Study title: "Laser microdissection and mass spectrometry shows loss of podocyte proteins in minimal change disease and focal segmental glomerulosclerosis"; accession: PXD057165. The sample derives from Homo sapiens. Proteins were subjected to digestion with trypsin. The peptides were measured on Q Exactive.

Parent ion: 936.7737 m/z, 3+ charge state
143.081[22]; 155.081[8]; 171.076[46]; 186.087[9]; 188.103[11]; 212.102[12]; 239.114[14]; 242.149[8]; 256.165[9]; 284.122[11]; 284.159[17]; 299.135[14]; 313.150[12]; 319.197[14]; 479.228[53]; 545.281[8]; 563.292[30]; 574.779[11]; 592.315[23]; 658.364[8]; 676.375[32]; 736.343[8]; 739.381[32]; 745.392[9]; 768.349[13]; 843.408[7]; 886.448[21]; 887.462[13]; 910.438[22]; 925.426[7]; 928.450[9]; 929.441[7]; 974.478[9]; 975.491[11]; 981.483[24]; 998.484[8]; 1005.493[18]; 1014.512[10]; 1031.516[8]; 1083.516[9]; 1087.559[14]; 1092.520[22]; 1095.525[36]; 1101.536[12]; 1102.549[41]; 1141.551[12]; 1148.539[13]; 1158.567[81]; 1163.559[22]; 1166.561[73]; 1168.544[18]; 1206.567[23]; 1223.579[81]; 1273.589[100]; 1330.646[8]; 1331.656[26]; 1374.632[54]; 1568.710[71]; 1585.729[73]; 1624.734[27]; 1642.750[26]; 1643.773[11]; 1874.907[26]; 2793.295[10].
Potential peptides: {"HTGPGILSM[+15.9949]ANAGPNTN[+0.9840]GSQFFIC[+57.0215]TAK": "very high"}
Molecular formula: C120H186N34O40S2; Theoretical neutral mass: 2807.3007 Da; Mass error: -0.5 ppm; Share of listed intensity explained: 70%; Bond coverage: 18 of 26; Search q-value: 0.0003; Observed mass: 2807.299 Da; Residues the ladder does not order: H1-T2, G3-I6, S8-M9, P14-N15, T25-K27
Fragment matches:
y11+	1273.589
y10+	1158.567
b13+	1223.579
b12+	1166.561
y14+	1585.729
y14-NH3+	1568.710
y12+	1374.632
y4+	479.228
b11+	1095.525
y6+	739.381
b7+	676.375
b6+	563.292
y15-H2O+	1624.734
y15+	1642.750
b10+	981.483
b13-NH3+	1206.567
y5+	592.315
b9+	910.438
y7+	886.448
b2+	239.114
y3+	319.197
b12-H2O+	1148.539
y9+	1101.536
internal PNT	313.150
internal PN	212.102
b12-H2O++	574.779
b18-CH4SO+	1643.773
y8+	1014.512
y9-H2O+	1083.516
b8-H2O+	745.392
internal AN	186.087
internal GP	155.081
b6-H2O+	545.281
b7-H2O+	658.364